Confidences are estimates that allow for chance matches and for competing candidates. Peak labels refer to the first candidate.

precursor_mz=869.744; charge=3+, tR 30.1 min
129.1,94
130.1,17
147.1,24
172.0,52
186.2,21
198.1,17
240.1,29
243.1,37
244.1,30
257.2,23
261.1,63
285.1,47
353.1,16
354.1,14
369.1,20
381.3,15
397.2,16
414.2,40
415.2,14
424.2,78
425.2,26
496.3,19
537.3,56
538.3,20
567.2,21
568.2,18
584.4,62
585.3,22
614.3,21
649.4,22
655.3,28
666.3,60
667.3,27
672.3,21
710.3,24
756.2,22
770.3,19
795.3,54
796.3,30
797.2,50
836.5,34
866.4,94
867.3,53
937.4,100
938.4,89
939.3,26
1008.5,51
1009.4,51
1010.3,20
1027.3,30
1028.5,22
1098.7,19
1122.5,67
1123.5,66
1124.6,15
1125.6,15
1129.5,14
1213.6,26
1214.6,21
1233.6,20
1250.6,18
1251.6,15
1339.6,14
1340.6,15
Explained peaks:
m/z 129.1: y1-18
m/z 147.1: y1
m/z 172.0: b2
m/z 243.1: y2-18
m/z 257.2: a3
m/z 261.1: y2
m/z 285.1: b3
m/z 397.2: b4-17
m/z 414.2: b4
m/z 415.2: b4 M+1
m/z 424.2: y3
m/z 425.2: y3 M+1
m/z 537.3: y4
m/z 538.3: y4 M+1
m/z 649.4: y5-17
m/z 666.3: y5
m/z 667.3: y5 M+1
m/z 710.3: b7
m/z 795.3: y6
m/z 796.3: y6 M+1
m/z 797.2: b8
m/z 866.4: y7
m/z 867.3: y7 M+1
m/z 937.4: y8
m/z 1008.5: y9
m/z 1122.5: y10
m/z 1213.6: b12
m/z 1214.6: b12 M+1
m/z 1233.6: y11-17
m/z 1250.6: y11
m/z 1251.6: y11 M+1
m/z 1339.6: b14-18
Candidates:
  GNLEKPASTEAN[Deamidated]GSQNAAAEELYNK: 90%
PTMs: deamidation on N12; Molecular formula: C108H171N31O44; Cleavages seen: 17 of 24; Source protein: Bifunctional glutamate/proline--tRNA ligase (eprs1.L, A0A8J1KP01); Position in protein: 1156-1180; Observed mass: 2606.210 Da; Order taken from the database: G1-N2, K5-A7, T9-N12, G13-S14

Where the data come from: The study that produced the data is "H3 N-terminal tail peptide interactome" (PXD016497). The biological source of the sample is Xenopus laevis. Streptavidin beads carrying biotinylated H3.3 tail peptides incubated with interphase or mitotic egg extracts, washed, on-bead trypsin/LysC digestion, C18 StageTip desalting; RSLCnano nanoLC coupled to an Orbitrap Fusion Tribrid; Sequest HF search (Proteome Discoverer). Sample conditions: material: egg extract; extract: biotinylated H3.3 N-terminal tail peptide pull-down, streptavidin beads. Peptides were generated by digestion with trypsin. MS/MS fragmentation: HCD. Fragment m/z values are accurate only to about 0.5.